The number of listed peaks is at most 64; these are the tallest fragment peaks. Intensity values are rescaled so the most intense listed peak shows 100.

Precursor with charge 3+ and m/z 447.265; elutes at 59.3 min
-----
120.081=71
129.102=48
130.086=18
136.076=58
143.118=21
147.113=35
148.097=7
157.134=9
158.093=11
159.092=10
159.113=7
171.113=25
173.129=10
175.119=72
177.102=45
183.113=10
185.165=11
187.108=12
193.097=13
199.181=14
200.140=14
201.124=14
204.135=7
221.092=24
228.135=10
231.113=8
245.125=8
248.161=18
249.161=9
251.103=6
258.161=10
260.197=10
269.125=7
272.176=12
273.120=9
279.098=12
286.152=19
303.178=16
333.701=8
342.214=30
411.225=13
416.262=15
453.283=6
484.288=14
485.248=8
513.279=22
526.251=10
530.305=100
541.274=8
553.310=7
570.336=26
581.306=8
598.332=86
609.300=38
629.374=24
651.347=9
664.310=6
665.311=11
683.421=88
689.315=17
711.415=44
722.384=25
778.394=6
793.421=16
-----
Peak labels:
- y4, 530.305
- a6, 683.421
- b5, 598.332
- y1, 175.119
- b6, 711.415
- a5, 570.336
- y5, 629.374
- y4-NH3, 513.279
- y2-NH3, 286.152
- y2, 303.178
- y3, 416.262
- b4, 484.288
- y1-NH3, 158.093
- a2, 185.165
- b5-NH3, 581.306
- int(VRDN), 485.248
Putative IDs:
- IVRDNLVNLQR (confident, 99%)
Modified residues: none
Monoisotopic mass: 1338.7732 Da
Share of listed intensity explained: 41%
Source protein: Cytidylate kinase (cmk, Q8RII8)
Taxon: Fusobacterium nucleatum
Measured neutral mass: 1338.773 Da
Residues the ladder does not order: I1-D4

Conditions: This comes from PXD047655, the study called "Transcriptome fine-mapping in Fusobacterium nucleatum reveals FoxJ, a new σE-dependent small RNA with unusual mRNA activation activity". Sample from Fusobacterium nucleatum subsp. nucleatum ATCC 23726. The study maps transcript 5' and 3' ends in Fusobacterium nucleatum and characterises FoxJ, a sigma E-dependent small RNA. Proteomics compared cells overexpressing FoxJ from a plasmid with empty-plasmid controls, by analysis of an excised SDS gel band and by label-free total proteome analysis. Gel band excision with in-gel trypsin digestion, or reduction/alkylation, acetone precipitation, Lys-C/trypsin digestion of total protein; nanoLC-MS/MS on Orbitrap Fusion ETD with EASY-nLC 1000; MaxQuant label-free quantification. Sample details: strain: ATCC 23726; material: cells; genome: NZ_CP028109.1. Protease: trypsin. Peptides were fragmented with HCD and the spectra were recorded on Orbitrap Fusion.